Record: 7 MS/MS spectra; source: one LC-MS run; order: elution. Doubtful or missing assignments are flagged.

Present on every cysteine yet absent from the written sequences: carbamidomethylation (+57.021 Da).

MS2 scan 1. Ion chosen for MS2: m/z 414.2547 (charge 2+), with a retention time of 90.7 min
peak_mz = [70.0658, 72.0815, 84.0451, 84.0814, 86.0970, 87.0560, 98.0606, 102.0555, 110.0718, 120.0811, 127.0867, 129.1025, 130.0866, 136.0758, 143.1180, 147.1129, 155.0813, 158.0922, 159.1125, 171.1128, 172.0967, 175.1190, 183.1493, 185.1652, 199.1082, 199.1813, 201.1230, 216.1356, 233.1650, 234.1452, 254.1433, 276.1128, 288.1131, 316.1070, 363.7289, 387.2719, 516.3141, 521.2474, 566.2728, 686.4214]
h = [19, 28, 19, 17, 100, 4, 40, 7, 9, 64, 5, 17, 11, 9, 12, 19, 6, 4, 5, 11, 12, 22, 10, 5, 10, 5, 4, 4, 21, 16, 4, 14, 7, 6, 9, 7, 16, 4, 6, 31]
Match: TPEIVLR 0.50
Marked peaks:
175.12	y_1
387.27	y_3
363.73	y_6²⁺
199.11	b_2
158.09	y_1-NH3
171.11	a_2
70.07	Imm-P
72.08	Imm-V
84.05	Imm-E-H2O
86.10	Imm-L/I
102.06	Imm-E

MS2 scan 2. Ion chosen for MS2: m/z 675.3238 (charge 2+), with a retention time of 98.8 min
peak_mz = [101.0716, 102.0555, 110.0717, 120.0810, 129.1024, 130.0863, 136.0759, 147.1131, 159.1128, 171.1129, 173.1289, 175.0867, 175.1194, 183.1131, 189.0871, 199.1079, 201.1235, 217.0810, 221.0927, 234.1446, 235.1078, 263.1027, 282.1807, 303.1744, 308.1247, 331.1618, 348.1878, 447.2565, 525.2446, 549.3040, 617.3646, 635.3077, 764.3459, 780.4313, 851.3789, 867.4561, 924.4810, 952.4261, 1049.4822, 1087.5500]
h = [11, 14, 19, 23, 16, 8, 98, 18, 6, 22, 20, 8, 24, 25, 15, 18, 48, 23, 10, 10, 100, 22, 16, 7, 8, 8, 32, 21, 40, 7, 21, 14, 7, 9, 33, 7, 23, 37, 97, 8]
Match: DFYGSYGLVNSK 0.99
Modifications: none
Precursor error: +2.3 ppm
Marked peaks:
147.11	y_1
234.14	y_2
348.19	y_3
447.26	y_4
617.36	y_6
780.43	y_7
867.46	y_8
924.48	y_9
1087.55	y_10
263.10	b_2
129.10	y_1-H2O
130.09	y_1-NH3
331.16	y_3-NH3
235.11	a_2
171.11	int GL
221.09	int YG
308.12	int YGS
120.08	Imm-F
136.08	Imm-Y

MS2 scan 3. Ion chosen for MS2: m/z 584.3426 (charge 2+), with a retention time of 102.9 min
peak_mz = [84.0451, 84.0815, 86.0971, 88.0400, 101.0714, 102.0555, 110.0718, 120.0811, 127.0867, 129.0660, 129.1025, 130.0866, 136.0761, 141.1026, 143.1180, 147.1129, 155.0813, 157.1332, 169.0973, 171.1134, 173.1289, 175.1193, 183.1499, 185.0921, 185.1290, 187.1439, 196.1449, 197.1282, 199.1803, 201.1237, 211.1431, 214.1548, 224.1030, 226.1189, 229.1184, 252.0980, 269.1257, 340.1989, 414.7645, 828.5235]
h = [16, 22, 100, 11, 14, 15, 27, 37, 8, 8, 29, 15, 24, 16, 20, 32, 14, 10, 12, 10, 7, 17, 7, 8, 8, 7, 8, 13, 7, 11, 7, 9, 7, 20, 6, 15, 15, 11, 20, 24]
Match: NGPAPGILSTLK 0.50
Marked peaks:
147.11	y_1
828.52	y_8
414.76	y_8²⁺
269.13	b_3
129.10	y_1-H2O
130.09	y_1-NH3
252.10	b_3-NH3
226.12	int GPA
84.08	Imm-K-NH3
86.10	Imm-L/I

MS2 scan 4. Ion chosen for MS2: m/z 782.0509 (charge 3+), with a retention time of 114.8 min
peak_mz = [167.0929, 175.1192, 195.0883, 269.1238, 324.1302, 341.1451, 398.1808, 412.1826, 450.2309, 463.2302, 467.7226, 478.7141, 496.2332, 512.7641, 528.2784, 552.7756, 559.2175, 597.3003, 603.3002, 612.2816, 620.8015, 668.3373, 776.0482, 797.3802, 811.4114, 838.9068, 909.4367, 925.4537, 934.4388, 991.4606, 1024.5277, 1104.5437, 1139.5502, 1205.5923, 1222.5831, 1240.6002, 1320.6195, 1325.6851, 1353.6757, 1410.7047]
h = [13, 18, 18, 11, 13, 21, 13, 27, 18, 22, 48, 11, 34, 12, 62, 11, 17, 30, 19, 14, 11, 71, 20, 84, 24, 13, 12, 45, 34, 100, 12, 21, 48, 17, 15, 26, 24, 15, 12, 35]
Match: ERLEPWNVDTIGHEAFSTSR 0.99
Modifications: none
Precursor error: +2.8 ppm
Marked peaks:
175.12	y_1
450.23	y_4
597.30	y_5
668.34	y_6
797.38	y_7
934.44	y_8
467.72	y_8²⁺
991.46	y_9
496.23	y_9²⁺
1104.54	y_10
552.78	y_10²⁺
1205.59	y_11
603.30	y_11²⁺
1320.62	y_12
528.28	b_4
811.41	b_6
925.45	b_7
463.23	b_7²⁺
1024.53	b_8
512.76	b_8²⁺
1139.55	b_9
1240.60	b_10
620.80	b_10²⁺
1353.68	b_11
1410.70	b_12
838.91	b_14²⁺
269.12	b_2-NH3
1222.58	b_10-H2O
1325.69	a_11
776.05	precursor-H2O³⁺
167.09	int GH-CO
195.09	int GH
324.13	int GHE
398.18	int PWN
612.28	int PWNVD

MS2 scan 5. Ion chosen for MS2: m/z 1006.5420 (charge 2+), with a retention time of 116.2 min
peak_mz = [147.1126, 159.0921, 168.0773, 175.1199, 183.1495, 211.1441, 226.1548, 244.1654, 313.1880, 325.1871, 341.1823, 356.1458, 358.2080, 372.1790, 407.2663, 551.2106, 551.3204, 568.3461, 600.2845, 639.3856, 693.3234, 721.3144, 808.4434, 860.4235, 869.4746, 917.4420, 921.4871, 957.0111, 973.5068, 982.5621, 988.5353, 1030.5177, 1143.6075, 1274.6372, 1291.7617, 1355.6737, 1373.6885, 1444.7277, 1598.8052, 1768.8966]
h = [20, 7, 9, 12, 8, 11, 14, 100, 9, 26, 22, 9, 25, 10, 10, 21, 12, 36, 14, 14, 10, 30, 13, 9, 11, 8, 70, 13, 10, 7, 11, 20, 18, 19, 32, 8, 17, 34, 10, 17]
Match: no confident match

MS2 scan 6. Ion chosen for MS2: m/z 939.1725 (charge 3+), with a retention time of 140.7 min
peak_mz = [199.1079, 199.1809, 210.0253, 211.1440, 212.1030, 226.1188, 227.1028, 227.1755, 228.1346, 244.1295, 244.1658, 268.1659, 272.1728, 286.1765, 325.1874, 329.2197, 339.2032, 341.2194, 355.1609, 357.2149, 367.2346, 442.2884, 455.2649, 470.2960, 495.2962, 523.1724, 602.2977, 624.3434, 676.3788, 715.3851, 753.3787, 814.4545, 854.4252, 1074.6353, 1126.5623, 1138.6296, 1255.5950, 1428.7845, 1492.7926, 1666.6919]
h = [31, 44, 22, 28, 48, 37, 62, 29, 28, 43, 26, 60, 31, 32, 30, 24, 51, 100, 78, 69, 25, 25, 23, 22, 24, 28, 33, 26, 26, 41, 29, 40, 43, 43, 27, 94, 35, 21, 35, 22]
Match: IATALPGIVQEETPEQPNIVIM(+15.99)NPPK 0.90
Modifications: oxidation on M22
Precursor error: +4.2 ppm
Marked peaks:
244.17	y_2
341.22	y_3
455.26	y_4
228.13	y_4²⁺
602.30	y_5
715.39	y_6
814.45	y_7
1138.63	y_10
1492.79	y_13
286.18	b_3
357.21	b_4
470.30	b_5
1074.64	y_10-CH4SO
1428.78	y_13-CH4SO
268.17	b_3-H2O
339.20	b_4-H2O
329.22	a_4
199.11	int TP
211.14	int LP
212.10	int PN
226.12	int QP
227.10	int PE
244.13	int ATA
325.19	int PNI
355.16	int PEQ
367.23	int PGIV
495.30	int PGIVQ

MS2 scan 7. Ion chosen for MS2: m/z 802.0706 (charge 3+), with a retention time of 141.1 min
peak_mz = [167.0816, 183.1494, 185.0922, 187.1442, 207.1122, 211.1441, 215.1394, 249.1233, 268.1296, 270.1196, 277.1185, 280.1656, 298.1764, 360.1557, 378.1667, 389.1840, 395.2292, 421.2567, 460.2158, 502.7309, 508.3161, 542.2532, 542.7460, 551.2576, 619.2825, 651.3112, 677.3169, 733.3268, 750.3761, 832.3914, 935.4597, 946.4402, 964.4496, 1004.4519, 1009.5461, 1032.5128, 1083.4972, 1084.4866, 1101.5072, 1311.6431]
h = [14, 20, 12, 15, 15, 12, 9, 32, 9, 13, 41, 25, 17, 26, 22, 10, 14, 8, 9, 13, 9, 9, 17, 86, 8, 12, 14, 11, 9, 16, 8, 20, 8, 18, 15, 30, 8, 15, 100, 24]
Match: FETLGFTPSLPIPPTEGHNVNH 0.90
Modifications: none
Precursor error: +1.7 ppm
Marked peaks:
270.12	y_2
677.32	y_6
1004.45	y_9
502.73	y_9²⁺
1101.51	y_10
551.26	y_10²⁺
1311.64	y_12
277.12	b_2
378.17	b_3
1083.50	y_10-H2O
1084.49	y_10-NH3
542.25	y_10-H2O²⁺
542.75	y_10-NH3²⁺
360.16	b_3-H2O
249.12	a_2
167.08	int PS-H2O
183.15	int LP-CO
185.09	int PS
187.14	int TL-CO
211.14	int LP
215.14	int TL
280.17	int PSL-H2O
298.18	int PSL
395.23	int PSLP
508.32	int PSLPI
619.28	int PPTEGH

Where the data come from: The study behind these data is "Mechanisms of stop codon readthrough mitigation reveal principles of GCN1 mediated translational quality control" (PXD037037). Organisms in this study: Caenorhabditis elegans and Homo sapiens. Protease used: trypsin. Acquisition: HCD on Q Exactive HF.